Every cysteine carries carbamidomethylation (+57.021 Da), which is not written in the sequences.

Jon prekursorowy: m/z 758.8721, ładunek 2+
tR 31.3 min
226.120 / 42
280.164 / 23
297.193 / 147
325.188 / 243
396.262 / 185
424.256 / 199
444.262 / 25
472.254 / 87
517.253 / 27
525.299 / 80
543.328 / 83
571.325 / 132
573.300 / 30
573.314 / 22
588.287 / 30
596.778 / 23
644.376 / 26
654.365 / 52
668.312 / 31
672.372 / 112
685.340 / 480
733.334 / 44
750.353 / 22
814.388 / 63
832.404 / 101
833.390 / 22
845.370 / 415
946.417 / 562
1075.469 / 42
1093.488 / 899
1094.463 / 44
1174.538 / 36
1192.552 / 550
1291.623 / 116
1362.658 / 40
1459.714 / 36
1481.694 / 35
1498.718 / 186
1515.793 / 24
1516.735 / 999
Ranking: {"GPAVVFTCPANNNR": "99%"}
Mods: only the fixed ones | Formula: C64H101N21O20S | Theoretical neutral mass: 1515.7252 Da | Mass error: +2.9 ppm | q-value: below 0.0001 | Protein match: Fibrobacter succinogenes major paralogous domain-containing protein (D1632_15985, A0A3M7L8I5) | Observed mass: 1515.730 Da | Residues the ladder does not order: N11-R14
Matched peaks: b3 at 226.12, a4 at 297.19, b4 at 325.19, a5 at 396.26, b5 at 424.26, y4 at 517.25, a6 at 543.33, b6 at 571.33, y5 at 588.29, y10(2+) at 596.78, a7 at 644.38, b7-H2O at 654.37, y6-NH3 at 668.31, b7 at 672.37, y6 at 685.34, precursor-NH3(2+) at 750.35, b8-H2O at 814.39, b8 at 832.40, y7 at 845.37, y8 at 946.42, y9-H2O at 1075.47, y9 at 1093.49, y10-H2O at 1174.54, y10 at 1192.55, y11 at 1291.62, y12 at 1362.66, y13 at 1459.71, precursor at 1516.74

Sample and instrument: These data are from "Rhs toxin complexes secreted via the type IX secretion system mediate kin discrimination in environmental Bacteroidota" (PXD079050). This sample is of Chryseobacterium nematophagum origin. Overnight culture supernatants were filtered and proteins precipitated with TCA, then digested with trypsin by FASP. Peptides were run by nanoLC on a C18 Aurora column coupled to a timsTOF HT in DDA-PASEF mode. Sample conditions: material: culture supernatant (secreted proteins); genotype: wild type; time: overnight culture; extract: TCA precipitation. Proteolysis: trypsin. The experiment used timsTOF HT as its mass spectrometer.